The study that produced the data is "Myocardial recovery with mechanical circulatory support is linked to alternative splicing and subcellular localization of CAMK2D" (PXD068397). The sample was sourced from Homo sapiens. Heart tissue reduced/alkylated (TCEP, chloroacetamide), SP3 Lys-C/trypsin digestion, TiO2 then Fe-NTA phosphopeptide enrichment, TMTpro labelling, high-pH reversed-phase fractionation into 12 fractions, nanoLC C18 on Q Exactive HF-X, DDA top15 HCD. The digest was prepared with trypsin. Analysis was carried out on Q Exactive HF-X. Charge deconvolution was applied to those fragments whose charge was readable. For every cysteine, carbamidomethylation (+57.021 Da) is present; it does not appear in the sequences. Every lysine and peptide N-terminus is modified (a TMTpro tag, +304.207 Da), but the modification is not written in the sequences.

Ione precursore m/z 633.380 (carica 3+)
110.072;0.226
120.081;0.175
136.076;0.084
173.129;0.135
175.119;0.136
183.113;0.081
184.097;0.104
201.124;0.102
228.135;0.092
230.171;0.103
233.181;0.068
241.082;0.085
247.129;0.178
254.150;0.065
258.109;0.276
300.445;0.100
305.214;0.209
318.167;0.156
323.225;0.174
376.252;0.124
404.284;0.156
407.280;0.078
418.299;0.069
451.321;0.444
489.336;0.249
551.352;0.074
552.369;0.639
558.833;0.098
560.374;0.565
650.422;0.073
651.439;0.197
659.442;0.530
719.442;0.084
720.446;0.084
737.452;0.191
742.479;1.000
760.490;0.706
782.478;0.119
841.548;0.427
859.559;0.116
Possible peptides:
#1 AIAVTVQEMVTK [99%]
Modified residues: only the fixed ones; Monoisotopic mass: 1897.1204 Da; Backbone bonds with an ion: 10 of 11; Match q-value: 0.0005; Residues the ladder does not order: Q7-E8
Fragment ions: 451.321 y1+ | 552.369 y2+ | 651.439 y3+ | 782.478 y4+ | 376.252 b1+ | 489.336 b2+ | 560.374 b3+ | 659.442 b4+ | 760.490 b5+ | 859.559 b6+ | 742.479 b5-H2O+ | 841.548 b6-H2O+ | 173.129 internal VT-CO | 183.113 internal VT-H2O | 201.124 internal VT | 228.135 internal VQ | 258.109 internal QE | 305.214 whole tag